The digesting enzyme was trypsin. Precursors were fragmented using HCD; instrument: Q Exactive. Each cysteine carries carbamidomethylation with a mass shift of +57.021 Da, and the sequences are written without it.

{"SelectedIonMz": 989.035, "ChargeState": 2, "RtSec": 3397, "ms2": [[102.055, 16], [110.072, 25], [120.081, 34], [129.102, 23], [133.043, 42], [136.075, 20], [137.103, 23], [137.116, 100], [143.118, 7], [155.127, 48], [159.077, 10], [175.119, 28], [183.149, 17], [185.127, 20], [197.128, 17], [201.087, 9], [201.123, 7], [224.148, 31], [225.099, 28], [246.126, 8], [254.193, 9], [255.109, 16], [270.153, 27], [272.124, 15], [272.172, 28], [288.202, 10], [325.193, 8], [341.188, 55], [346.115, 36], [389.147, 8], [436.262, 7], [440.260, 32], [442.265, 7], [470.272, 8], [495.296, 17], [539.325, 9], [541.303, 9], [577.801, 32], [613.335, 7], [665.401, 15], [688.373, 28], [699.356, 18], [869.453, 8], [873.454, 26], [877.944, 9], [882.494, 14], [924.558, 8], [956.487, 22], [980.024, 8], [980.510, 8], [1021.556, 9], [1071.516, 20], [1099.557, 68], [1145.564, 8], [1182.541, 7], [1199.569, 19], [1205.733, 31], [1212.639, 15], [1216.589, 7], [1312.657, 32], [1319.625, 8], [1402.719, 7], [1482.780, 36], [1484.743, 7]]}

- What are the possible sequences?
  SK[Label:13C(6)15N(2)]TGLGLLQDSGLCVVADK[Label:13C(6)15N(2)]
Confidence: almost certain, 99%

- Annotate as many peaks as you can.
  133.043 (C(cam) immonium); 137.116 (y1-H2O); 155.127 (y1); 224.148 (b2); 270.153 (y2); 325.193 (b3); 341.188 (y3); 440.260 (y4); 495.296 (b5); 539.325 (y5); 665.401 (b7); 699.356 (y6); 869.453 (y8); 956.487 (y9); 980.024 (precursor-H2O²⁺); 980.510 (precursor-NH3²⁺); 1021.556 (b10); 1071.516 (y10); 1182.541 (y11-NH3); 1199.569 (y11); 1312.657 (y12); 1482.780 (y14)